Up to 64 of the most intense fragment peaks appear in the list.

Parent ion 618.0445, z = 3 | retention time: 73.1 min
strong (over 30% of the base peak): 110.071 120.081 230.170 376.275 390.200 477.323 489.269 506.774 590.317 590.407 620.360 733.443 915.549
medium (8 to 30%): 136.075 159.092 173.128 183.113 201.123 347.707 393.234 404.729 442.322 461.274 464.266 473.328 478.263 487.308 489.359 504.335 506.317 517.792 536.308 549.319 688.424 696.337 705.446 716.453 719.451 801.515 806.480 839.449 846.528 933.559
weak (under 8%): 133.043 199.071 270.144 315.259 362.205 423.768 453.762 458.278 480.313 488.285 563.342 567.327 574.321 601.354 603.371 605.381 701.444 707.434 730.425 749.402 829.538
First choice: [TMT6plex]-IYGGILSLSEITK[TMT6plex] (confidence 0.99)
Calculated mass: 1851.1123 Da
Mass error: -0.3 ppm
Explained intensity: 50%
Bond coverage: 11 of 12
Precursor neutral mass: 1851.112 Da
Residues the ladder does not order: I1-Y2
Peak identities: {"376.275": "y1+", "477.323": "y2+", "590.407": "y3+", "719.451": "y4+", "806.480": "y5+", "506.317": "b2+", "563.342": "b3+", "620.360": "b4+", "733.443": "b5+", "846.528": "b6+", "933.559": "b7+", "701.444": "y4-H2O+", "915.549": "b7-H2O+", "315.259": "a1+", "705.446": "a5+", "173.128": "internal LS-CO", "183.113": "internal LS-H2O", "201.123": "internal LS", "136.075": "Imm-Y", "230.170": "tag ion"}

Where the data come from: Taxon: Mus musculus. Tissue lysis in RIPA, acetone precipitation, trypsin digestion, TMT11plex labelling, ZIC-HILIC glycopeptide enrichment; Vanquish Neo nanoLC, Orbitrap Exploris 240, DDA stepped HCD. The protease used was trypsin. Which instrument and fragmentation? Orbitrap Exploris 240 and HCD.